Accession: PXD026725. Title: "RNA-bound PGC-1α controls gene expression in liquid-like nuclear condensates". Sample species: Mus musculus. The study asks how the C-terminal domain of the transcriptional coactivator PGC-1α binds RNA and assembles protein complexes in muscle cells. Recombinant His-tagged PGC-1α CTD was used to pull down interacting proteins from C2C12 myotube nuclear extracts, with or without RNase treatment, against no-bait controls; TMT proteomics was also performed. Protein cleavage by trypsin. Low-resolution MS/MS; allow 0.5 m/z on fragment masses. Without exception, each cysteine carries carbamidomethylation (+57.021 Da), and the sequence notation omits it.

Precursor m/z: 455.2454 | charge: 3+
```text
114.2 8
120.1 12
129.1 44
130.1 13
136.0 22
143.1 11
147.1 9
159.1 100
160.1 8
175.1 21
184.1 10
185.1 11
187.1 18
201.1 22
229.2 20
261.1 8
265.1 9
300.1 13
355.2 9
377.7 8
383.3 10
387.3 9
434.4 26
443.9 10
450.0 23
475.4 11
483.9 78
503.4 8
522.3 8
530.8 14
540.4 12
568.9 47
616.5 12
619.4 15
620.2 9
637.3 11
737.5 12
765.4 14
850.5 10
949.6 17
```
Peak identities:
m/z 147.1: y1 +K
m/z 261.1: y2 +N
m/z 522.3: y4 +NF
m/z 637.3: y5 +D
m/z 765.4: y6 +K
m/z 383.3: y6^2
m/z 949.6: y8 +AL
m/z 475.4: y8^2
m/z 187.1: b2 +SV
m/z 300.1: b6^2
m/z 129.1: y1-H2O
m/z 619.4: y5-H2O
m/z 355.2: b7-H2O^2
m/z 159.1: a2
m/z 120.1: imm(F)
Putative IDs: {"SVVEALKDNFNK": 0.99}
Calculated mass: 1362.7143 Da
Mass error: +0.0 ppm
Bonds covered: 7 of 11
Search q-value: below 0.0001
From protein: Ribosome-recycling factor, mitochondrial (Mrrf, Q9D6S7)
Location: 94-105
Observed mass: 1362.714 Da
Order not shown by the fragments: S1-V2, V3-E4, A5-L6, N9-F10